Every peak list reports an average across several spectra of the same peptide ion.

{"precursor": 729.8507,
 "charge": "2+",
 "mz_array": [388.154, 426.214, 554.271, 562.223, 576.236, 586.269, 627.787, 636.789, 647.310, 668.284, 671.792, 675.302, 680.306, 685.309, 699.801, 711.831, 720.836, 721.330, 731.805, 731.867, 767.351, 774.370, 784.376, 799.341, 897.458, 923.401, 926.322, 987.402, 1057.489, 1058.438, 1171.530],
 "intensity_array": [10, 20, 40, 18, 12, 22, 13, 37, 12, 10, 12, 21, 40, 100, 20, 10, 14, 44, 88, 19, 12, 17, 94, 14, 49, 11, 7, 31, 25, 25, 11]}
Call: VSTNC[Carbamidomethyl]LVMQNHR, confident
Modified residues: carbamidomethylation on C5; Calculated monoisotopic mass: 1457.6868 Da; Cleavages seen: 9 of 11; Residues whose order the peaks leave open: N10-R12
Matched peaks: 388.154 is NC[Carbamidomethyl]L internal, 426.214 is y3+, 554.271 is y4+, 562.223 is b5+, 586.269 is y9++, 627.787 is y10-H2O++, 636.789 is y10++, 647.310 is a6+, 668.284 is y5-NH3+, 671.792 is y11-NH3++, 675.302 is b6+, 680.306 is y11++, 685.309 is y5+, 720.836 is p-H2O++, 721.330 is p-NH3++, 767.351 is y6-NH3+, 774.370 is b7+, 784.376 is y6+, 897.458 is y7+, 1057.489 is y8+, 1171.530 is y9+

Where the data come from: Species sampled: Zea mays. The peptide ions were fragmented by CID.